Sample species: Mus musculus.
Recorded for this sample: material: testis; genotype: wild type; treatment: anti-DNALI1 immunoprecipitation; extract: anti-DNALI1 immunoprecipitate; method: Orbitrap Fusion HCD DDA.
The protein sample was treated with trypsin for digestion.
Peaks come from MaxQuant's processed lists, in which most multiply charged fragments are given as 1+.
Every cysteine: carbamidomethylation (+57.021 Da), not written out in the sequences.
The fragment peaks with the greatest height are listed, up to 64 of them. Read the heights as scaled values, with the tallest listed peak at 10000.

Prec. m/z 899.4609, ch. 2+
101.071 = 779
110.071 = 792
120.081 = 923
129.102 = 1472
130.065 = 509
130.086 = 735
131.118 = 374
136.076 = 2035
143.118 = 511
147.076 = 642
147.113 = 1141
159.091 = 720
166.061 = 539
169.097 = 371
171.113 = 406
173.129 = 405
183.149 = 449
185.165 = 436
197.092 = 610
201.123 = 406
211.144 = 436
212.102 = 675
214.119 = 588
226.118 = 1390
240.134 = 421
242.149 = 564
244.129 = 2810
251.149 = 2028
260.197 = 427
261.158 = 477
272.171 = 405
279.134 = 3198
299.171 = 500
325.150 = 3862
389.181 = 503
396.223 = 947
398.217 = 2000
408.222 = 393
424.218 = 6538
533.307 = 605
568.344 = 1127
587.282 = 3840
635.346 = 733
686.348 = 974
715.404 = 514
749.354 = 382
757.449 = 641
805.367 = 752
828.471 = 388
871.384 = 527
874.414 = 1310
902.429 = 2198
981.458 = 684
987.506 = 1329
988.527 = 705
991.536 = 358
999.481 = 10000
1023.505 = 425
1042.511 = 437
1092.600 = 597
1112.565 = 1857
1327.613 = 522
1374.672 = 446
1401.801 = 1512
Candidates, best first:
#1 (+27.99)-APQVYVLPPPAEEMTK (0.90)
Calculated mass: 1796.9019 Da | Precursor error: +3.0 ppm | Matched intensity: 54% | Bonds covered: 9 of 15 | Observed mass: 1796.907 Da | Order not shown by the fragments: A1-P2, P10-T15
Fragment matches:
101.071 = 779 [Imm-Q]
110.071 = 792 [none]
120.081 = 923 [none]
129.102 = 1472 [y1-H2O]
130.065 = 509 [none]
130.086 = 735 [y1-NH3]
131.118 = 374 [none]
136.076 = 2035 [Imm-Y]
143.118 = 511 [none]
147.076 = 642 [none]
147.113 = 1141 [y1]
159.091 = 720 [none]
166.061 = 539 [none]
169.097 = 371 [a2]
171.113 = 406 [none]
173.129 = 405 [none]
183.149 = 449 [internal LP-CO]
185.165 = 436 [none]
197.092 = 610 [b2]
201.123 = 406 [none]
211.144 = 436 [internal LP]
212.102 = 675 [none]
214.119 = 588 [none]
226.118 = 1390 [internal PQ]
240.134 = 421 [none]
242.149 = 564 [none]
244.129 = 2810 [none]
251.149 = 2028 [none]
260.197 = 427 [none]
261.158 = 477 [none]
272.171 = 405 [none]
279.134 = 3198 [none]
299.171 = 500 [none]
325.150 = 3862 [b3]
389.181 = 503 [none]
396.223 = 947 [a4]
398.217 = 2000 [none]
408.222 = 393 [none]
424.218 = 6538 [b4]
533.307 = 605 [none]
568.344 = 1127 [none]
587.282 = 3840 [b5]
635.346 = 733 [none]
686.348 = 974 [b6]
715.404 = 514 [none]
749.354 = 382 [none]
757.449 = 641 [none]
805.367 = 752 [y7]
828.471 = 388 [none]
871.384 = 527 [none]
874.414 = 1310 [none]
902.429 = 2198 [y8]
981.458 = 684 [none]
987.506 = 1329 [none]
988.527 = 705 [none]
991.536 = 358 [none]
999.481 = 10000 [y9]
1023.505 = 425 [none]
1042.511 = 437 [none]
1092.600 = 597 [none]
1112.565 = 1857 [y10]
1327.613 = 522 [none]
1374.672 = 446 [none]
1401.801 = 1512 [none]